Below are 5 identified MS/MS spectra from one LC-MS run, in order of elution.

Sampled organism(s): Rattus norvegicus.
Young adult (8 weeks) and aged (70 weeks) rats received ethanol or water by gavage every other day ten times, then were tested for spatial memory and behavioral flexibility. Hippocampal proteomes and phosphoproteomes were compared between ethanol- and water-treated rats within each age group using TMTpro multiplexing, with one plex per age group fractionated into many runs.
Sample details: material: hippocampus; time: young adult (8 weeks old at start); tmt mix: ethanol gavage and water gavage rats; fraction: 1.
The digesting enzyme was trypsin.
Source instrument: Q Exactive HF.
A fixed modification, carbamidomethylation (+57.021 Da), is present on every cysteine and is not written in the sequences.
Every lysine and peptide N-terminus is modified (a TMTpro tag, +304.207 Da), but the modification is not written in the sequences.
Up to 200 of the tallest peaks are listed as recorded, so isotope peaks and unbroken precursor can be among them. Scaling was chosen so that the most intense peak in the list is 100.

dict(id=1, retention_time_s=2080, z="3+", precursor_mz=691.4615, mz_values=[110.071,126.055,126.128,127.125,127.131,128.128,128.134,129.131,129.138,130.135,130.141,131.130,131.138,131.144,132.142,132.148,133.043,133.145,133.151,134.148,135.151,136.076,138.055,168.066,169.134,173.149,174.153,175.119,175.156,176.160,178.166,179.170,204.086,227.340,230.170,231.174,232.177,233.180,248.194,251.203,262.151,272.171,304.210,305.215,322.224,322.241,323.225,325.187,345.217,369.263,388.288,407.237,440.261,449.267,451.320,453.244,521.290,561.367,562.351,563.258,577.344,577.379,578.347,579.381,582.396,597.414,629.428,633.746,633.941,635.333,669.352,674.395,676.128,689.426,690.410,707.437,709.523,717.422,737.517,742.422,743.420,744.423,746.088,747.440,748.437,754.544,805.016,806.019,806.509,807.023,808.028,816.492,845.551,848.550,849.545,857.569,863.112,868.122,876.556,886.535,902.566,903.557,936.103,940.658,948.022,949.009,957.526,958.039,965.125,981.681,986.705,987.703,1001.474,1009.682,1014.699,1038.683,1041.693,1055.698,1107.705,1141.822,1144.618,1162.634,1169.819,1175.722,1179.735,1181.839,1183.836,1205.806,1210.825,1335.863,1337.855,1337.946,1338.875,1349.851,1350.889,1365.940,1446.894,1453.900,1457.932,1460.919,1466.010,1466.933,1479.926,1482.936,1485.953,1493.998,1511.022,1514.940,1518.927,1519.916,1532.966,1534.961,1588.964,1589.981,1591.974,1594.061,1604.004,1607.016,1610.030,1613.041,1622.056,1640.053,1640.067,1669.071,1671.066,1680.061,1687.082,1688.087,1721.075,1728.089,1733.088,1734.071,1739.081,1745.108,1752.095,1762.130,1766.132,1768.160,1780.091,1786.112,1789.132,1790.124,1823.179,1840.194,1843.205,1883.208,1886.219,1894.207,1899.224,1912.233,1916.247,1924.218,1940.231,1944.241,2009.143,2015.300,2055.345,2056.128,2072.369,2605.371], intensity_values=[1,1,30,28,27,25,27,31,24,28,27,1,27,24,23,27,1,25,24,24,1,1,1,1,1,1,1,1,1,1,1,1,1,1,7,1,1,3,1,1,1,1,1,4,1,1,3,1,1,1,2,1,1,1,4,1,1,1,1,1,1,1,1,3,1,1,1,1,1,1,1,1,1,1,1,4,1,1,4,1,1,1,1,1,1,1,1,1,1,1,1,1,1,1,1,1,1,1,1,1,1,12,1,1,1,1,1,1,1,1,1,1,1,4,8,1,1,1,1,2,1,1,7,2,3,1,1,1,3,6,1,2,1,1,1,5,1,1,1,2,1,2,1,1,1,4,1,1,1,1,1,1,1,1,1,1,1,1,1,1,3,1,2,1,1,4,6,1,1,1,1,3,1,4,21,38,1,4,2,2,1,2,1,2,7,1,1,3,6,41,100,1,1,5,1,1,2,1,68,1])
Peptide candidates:
1. KKPVQQK (good)
Intensity explained: 62%
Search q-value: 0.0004
Species: Rattus norvegicus
Annotated peaks:
* 126.13 = reporter
* 127.13 = reporter
* 127.13 = reporter
* 128.13 = reporter
* 128.13 = reporter
* 129.13 = reporter
* 129.14 = reporter
* 130.14 = reporter
* 130.14 = reporter
* 131.14 = reporter
* 131.14 = reporter
* 132.14 = reporter
* 132.15 = reporter
* 133.15 = reporter
* 133.15 = reporter
* 134.15 = reporter
* 135.15 = reporter
* 305.22 = whole tag
* 369.26 = b1 2+
* 451.32 = y1
* 561.37 = y2-H2O
* 562.35 = y2-NH3
* 579.38 = y2
* 633.94 = b3 2+
* 689.43 = y3-H2O
* 707.44 = y3
* 709.52 = a1
* 737.52 = b1
* 806.51 = y4
* 886.54 = y5-NH3
* 903.56 = y5
* 1141.82 = a2
* 1169.82 = b2
* 1335.86 = y6
* 1337.95 = a4
* 1365.94 = b4
* 1466.01 = a5
* 1494.00 = b5
* 1594.06 = a6
* 1622.06 = b6
* 2072.37 = p

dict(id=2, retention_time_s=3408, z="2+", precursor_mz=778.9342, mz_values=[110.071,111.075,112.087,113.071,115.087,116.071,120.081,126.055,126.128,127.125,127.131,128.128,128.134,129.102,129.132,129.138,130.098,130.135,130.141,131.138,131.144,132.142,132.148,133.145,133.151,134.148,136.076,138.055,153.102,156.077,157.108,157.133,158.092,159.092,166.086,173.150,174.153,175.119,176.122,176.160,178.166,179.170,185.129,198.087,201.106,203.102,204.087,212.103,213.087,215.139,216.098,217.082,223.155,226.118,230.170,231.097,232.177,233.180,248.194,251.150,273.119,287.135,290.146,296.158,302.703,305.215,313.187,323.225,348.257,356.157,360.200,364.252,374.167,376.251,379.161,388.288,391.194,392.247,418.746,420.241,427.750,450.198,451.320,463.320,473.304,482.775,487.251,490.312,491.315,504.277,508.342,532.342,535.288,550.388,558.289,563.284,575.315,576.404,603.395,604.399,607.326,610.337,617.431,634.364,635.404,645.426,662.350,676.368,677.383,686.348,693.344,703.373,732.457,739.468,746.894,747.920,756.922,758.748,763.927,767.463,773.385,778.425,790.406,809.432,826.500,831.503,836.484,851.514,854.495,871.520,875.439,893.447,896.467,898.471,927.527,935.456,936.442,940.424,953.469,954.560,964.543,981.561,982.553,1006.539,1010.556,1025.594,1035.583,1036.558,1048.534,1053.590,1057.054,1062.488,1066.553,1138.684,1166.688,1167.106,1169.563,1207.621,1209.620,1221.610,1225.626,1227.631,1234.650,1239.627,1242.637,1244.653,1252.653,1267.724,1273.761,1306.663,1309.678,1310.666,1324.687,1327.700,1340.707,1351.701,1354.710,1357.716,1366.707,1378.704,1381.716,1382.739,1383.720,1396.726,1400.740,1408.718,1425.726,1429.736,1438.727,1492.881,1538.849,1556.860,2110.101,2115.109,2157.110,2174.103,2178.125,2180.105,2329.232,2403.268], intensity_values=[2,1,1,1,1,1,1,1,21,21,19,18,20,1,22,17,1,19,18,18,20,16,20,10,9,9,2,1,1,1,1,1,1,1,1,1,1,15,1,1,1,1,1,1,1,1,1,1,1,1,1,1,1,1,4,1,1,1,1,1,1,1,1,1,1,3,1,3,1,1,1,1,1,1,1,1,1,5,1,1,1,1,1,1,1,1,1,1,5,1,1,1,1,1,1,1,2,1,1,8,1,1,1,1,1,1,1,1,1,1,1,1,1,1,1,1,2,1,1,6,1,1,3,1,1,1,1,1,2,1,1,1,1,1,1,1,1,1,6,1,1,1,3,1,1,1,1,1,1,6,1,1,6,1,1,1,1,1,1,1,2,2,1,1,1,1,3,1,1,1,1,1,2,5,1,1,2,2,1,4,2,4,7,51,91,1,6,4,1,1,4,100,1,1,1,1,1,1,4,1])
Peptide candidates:
1. SVIYSQAITDR (firm)
Intensity explained: 66%
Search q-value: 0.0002
Species: Rattus norvegicus
Annotated peaks:
* 112.09 = immonium R-NH3
* 126.13 = reporter
* 127.13 = reporter
* 127.13 = reporter
* 128.13 = reporter
* 128.13 = reporter
* 129.13 = reporter
* 129.14 = reporter
* 130.14 = reporter
* 130.14 = reporter
* 131.14 = reporter
* 131.14 = reporter
* 132.14 = reporter
* 132.15 = reporter
* 133.15 = reporter
* 133.15 = reporter
* 134.15 = reporter
* 136.08 = immonium Y
* 157.11 = y1-H2O
* 158.09 = y1-NH3
* 175.12 = y1
* 176.12 = y1 13C
* 273.12 = y2-NH3
* 287.14 = SQA internal
* 290.15 = y2
* 305.22 = whole tag
* 313.19 = QAI internal
* 364.25 = a1
* 374.17 = y3-NH3
* 379.16 = YSQ internal
* 391.19 = y3
* 392.25 = b1
* 450.20 = YSQA internal
* 463.32 = a2
* 473.30 = b2-H2O
* 487.25 = y4-NH3
* 491.32 = b2
* 504.28 = y4
* 558.29 = y5-NH3
* 575.32 = y5
* 576.40 = a3
* 604.40 = b3
* 686.35 = y6-NH3
* 703.37 = y6
* 739.47 = a4
* 767.46 = b4
* 773.39 = y7-NH3
* 790.41 = y7
* 826.50 = a5
* 836.48 = b5-H2O
* 854.50 = b5
* 935.46 = y8-H2O
* 936.44 = y8-NH3
* 953.47 = y8
* 954.56 = a6
* 964.54 = b6-H2O
* 982.55 = b6
* 1025.59 = a7
* 1035.58 = b7-H2O
* 1036.56 = b7-NH3
* 1048.53 = y9-H2O
* 1053.59 = b7
* 1066.55 = y9
* 1267.72 = b9
* 1382.74 = b10
* 1556.86 = p

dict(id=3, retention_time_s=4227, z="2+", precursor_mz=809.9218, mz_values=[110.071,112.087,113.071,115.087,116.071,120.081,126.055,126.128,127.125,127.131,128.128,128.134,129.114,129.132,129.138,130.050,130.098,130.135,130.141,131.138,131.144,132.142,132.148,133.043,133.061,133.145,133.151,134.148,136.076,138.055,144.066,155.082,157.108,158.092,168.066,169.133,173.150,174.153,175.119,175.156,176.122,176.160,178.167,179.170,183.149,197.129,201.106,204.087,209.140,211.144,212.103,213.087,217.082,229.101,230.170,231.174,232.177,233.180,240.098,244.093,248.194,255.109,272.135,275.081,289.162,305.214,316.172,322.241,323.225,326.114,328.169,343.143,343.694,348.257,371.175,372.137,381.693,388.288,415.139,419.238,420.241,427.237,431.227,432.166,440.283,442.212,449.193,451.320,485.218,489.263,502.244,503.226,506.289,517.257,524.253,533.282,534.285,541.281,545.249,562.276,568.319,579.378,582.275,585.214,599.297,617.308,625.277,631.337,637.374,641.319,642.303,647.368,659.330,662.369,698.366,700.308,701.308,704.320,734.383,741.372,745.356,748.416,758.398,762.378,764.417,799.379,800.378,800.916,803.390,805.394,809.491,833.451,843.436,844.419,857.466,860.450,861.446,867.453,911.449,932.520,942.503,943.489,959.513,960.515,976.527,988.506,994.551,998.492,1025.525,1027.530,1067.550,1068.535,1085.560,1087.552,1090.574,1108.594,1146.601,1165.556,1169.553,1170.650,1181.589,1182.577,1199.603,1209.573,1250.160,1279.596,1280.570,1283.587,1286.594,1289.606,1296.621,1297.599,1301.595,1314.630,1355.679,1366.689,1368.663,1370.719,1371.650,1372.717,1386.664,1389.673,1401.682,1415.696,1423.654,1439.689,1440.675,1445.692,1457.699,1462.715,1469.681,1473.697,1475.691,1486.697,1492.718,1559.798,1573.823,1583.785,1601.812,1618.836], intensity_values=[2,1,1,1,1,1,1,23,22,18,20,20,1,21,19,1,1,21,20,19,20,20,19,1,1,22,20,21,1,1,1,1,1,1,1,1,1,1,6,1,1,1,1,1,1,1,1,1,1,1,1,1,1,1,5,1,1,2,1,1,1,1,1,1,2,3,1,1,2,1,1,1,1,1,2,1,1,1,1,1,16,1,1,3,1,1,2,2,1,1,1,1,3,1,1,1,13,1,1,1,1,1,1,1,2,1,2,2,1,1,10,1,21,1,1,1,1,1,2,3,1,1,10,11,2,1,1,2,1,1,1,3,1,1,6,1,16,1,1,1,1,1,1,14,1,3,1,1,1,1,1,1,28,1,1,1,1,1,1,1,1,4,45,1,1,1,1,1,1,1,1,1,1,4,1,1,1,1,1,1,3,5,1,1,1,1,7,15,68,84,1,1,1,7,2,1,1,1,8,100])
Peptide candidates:
1. DNPMVVPLCNR (firm)
Intensity explained: 71%
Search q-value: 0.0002
Annotated peaks:
* 112.09 = immonium R-NH3
* 126.13 = reporter
* 127.13 = reporter
* 127.13 = reporter
* 128.13 = reporter
* 128.13 = reporter
* 129.11 = immonium R
* 129.13 = reporter
* 129.14 = reporter
* 130.14 = reporter
* 130.14 = reporter
* 131.14 = reporter
* 131.14 = reporter
* 132.14 = reporter
* 132.15 = reporter
* 133.04 = immonium C(cam)
* 133.15 = reporter
* 133.15 = reporter
* 134.15 = reporter
* 157.11 = y1-H2O
* 158.09 = y1-NH3
* 175.12 = y1
* 176.12 = y1 13C
* 272.14 = y2-NH3
* 289.16 = y2
* 305.21 = whole tag
* 328.17 = PMV internal
* 343.14 = NPM internal
* 371.18 = PLC internal
* 420.24 = b1
* 427.24 = PMVV internal
* 432.17 = y3-NH3
* 442.21 = NPMV internal
* 449.19 = y3
* 485.22 = PLCN internal
* 506.29 = a2
* 517.26 = b2-NH3
* 534.29 = b2
* 545.25 = y4-NH3
* 562.28 = y4
* 631.34 = b3
* 637.37 = PMVVPL internal
* 642.30 = y5-NH3
* 659.33 = y5
* 734.38 = a4
* 741.37 = y6-NH3
* 745.36 = b4-NH3
* 758.40 = y6
* 762.38 = b4
* 800.92 = p-H2O 2+
* 833.45 = a5
* 843.44 = b5-H2O
* 844.42 = b5-NH3
* 857.47 = y7
* 861.45 = b5
* 932.52 = a6
* 942.50 = b6-H2O
* 943.49 = b6-NH3
* 960.52 = b6
* 988.51 = y8
* 1068.54 = y9-NH3
* 1085.56 = y9
* 1170.65 = b8
* 1182.58 = y10-NH3
* 1199.60 = y10
* 1618.84 = p

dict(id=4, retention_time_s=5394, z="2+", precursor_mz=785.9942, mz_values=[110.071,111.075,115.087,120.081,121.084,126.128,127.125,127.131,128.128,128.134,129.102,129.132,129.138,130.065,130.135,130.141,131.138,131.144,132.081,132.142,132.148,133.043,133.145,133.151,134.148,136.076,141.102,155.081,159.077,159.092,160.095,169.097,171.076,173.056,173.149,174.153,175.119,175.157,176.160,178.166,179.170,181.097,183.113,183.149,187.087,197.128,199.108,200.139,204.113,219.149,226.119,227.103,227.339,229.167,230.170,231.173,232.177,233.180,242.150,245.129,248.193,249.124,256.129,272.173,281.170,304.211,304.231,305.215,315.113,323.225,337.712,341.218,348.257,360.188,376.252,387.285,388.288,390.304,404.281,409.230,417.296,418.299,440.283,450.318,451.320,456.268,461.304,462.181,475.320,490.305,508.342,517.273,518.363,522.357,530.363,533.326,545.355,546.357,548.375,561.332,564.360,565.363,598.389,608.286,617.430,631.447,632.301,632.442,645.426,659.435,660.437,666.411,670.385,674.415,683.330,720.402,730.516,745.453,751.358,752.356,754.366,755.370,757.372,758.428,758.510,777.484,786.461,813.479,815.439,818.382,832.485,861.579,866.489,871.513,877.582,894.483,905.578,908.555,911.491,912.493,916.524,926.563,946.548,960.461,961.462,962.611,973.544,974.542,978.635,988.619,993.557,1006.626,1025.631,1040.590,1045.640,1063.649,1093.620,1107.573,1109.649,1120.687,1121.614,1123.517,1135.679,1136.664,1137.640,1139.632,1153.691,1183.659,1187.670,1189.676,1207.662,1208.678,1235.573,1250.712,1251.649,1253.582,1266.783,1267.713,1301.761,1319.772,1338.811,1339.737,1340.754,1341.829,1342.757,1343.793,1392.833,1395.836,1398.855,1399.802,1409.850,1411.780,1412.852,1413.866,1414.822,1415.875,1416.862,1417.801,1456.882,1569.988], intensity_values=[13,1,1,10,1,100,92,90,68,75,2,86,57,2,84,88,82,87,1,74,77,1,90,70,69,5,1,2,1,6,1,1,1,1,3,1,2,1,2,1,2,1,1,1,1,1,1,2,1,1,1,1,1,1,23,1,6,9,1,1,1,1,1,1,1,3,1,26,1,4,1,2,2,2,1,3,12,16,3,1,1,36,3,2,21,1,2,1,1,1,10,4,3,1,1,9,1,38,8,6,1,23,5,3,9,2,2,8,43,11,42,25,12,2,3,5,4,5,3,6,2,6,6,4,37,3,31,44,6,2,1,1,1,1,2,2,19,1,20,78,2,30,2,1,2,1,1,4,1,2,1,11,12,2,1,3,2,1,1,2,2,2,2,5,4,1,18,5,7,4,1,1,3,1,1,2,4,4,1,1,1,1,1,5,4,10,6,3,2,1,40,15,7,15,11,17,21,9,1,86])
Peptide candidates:
1. IQVIFTGGK (firm)
Intensity explained: 69%
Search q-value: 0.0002
Species: Rattus norvegicus
Annotated peaks:
* 120.08 = immonium F
* 121.08 = immonium F 13C
* 126.13 = reporter
* 127.13 = reporter
* 127.13 = reporter
* 128.13 = reporter
* 128.13 = reporter
* 129.13 = reporter
* 129.14 = reporter
* 130.14 = reporter
* 130.14 = reporter
* 131.14 = reporter
* 131.14 = reporter
* 132.14 = reporter
* 132.15 = reporter
* 133.15 = reporter
* 133.15 = reporter
* 134.15 = reporter
* 305.22 = whole tag
* 341.22 = QVI internal
* 390.30 = a1
* 418.30 = b1
* 451.32 = y1
* 508.34 = y2
* 518.36 = a2
* 546.36 = b2
* 565.36 = y3
* 617.43 = a3
* 645.43 = b3
* 666.41 = y4
* 730.52 = a4
* 758.51 = b4
* 777.48 = p-NH3 2+
* 813.48 = y5
* 877.58 = a5
* 905.58 = b5
* 908.56 = y6-H2O
* 926.56 = y6
* 978.64 = a6
* 988.62 = b6-H2O
* 1006.63 = b6
* 1025.63 = y7
* 1045.64 = b7-H2O
* 1063.65 = b7
* 1135.68 = y8-H2O
* 1136.66 = y8-NH3
* 1153.69 = y8

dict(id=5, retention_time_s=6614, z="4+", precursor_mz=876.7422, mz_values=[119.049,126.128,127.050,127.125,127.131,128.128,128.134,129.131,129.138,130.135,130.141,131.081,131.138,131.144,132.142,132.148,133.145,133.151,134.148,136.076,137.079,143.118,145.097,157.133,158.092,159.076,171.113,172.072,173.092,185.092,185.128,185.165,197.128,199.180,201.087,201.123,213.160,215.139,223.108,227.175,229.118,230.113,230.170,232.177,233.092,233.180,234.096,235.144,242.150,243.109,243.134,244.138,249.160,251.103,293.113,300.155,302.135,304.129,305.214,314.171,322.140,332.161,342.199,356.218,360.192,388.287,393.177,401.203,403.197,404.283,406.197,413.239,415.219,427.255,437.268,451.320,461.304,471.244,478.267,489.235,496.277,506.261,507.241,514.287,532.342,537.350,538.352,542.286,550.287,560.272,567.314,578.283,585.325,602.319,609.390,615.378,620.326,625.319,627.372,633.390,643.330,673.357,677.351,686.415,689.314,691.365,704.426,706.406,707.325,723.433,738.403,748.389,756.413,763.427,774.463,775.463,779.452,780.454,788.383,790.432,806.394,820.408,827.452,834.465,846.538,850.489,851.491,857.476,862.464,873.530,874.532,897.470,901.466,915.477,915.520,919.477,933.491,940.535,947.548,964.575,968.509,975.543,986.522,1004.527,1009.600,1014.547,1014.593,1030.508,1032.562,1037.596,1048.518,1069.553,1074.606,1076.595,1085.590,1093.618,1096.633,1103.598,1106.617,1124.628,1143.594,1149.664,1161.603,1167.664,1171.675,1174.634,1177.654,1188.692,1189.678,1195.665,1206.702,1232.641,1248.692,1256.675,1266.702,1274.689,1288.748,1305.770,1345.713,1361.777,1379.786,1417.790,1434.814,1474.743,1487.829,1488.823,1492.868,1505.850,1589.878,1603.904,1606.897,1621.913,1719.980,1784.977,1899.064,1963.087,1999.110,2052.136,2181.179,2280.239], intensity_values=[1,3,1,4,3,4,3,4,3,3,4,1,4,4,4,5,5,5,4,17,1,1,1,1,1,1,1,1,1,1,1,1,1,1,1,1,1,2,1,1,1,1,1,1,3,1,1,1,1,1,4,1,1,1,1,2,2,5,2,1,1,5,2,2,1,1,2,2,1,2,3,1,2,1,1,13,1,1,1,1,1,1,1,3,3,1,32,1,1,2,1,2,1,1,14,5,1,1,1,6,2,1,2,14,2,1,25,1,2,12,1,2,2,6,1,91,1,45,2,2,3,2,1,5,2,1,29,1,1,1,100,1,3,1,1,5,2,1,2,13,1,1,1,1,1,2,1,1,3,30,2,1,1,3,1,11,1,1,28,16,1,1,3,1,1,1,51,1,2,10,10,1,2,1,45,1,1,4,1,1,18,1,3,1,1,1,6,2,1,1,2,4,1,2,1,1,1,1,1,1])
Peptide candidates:
1. VGATAAVYSAAILEYLTAEVLELAGNASK (firm)
Intensity explained: 88%
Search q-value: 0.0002
Annotated peaks:
* 126.13 = reporter
* 127.13 = reporter
* 127.13 = reporter
* 128.13 = reporter
* 128.13 = reporter
* 129.13 = reporter
* 129.14 = reporter
* 130.14 = reporter
* 130.14 = reporter
* 131.08 = SA-CO internal
* 131.14 = reporter
* 131.14 = reporter
* 132.14 = reporter
* 132.15 = reporter
* 133.15 = reporter
* 133.15 = reporter
* 134.15 = reporter
* 136.08 = immonium Y
* 137.08 = immonium Y 13C
* 143.12 = AV-CO internal
* 145.10 = AT-CO internal
* 157.13 = AI-CO internal
* 159.08 = SA internal
* 171.11 = AV internal
* 172.07 = GN internal
* 173.09 = AT internal
* 185.13 = AI internal
* 185.17 = VL-CO internal
* 197.13 = LT-H2O internal
* 199.18 = IL-CO internal
* 201.09 = AE internal
* 201.12 = EV-CO internal
* 213.16 = VL internal
* 215.14 = LT internal
* 223.11 = YS-CO internal
* 227.18 = IL internal
* 229.12 = EV internal
* 230.11 = GAT internal
* 233.09 = YS-H2O internal
* 234.10 = YS-H2O internal 13C
* 242.15 = AAV internal
* 243.11 = AGN internal
* 243.13 = LE internal
* 244.14 = LE internal 13C
* 251.10 = YS internal
* 293.11 = EY internal
* 300.16 = AEV internal
* 302.14 = TAE internal
* 304.13 = YSA-H2O internal
* 305.21 = whole tag
* 314.17 = ELA internal
* 322.14 = YSA internal
* 356.22 = ILE internal
* 393.18 = YSAA internal
* 401.20 = TAEV internal
* 404.28 = b1
* 406.20 = LEY internal
* 413.24 = AEVL internal
* 415.22 = LTAE internal
* 427.26 = AILE internal
* 451.32 = y1
* 461.30 = b2
* 471.24 = EVLE internal
* 507.24 = EYLT internal
* 532.34 = b3
* 538.35 = y2
* 609.39 = y3
* 615.38 = b4-H2O
* 633.39 = b4
* 686.42 = b5-H2O
* 704.43 = b5
* 706.41 = y4-NH3
* 723.43 = y4
* 763.43 = y5-NH3
* 775.46 = b6
* 780.45 = y5
* 834.47 = y6-NH3
* 846.54 = a7
* 851.49 = y6
* 874.53 = b7
* 947.55 = y7-NH3
* 964.58 = y7
* 1009.60 = a8
* 1037.60 = b8
* 1076.60 = y8-NH3
* 1093.62 = y8
* 1096.63 = a9
* 1106.62 = b9-H2O
* 1124.63 = b9
* 1167.66 = a10
* 1177.65 = b10-H2O
* 1188.69 = y9-H2O
* 1189.68 = y9-NH3
* 1195.67 = b10
* 1206.70 = y9
* 1248.69 = b11-H2O
* 1266.70 = b11
* 1288.75 = y10-NH3
* 1305.77 = y10
* 1361.78 = b12-H2O
* 1379.79 = b12
* 1417.79 = y11-NH3
* 1434.81 = y11
* 1487.83 = y12-H2O
* 1488.82 = y12-NH3
* 1492.87 = b13
* 1505.85 = y12
* 1589.88 = y13-NH3
* 1603.90 = b14-H2O
* 1606.90 = y13
* 1621.91 = b14
* 1719.98 = y14
* 1784.98 = b15
* 1999.11 = b17
* 2052.14 = b18-H2O
* 2181.18 = b19-H2O
* 2280.24 = b20-H2O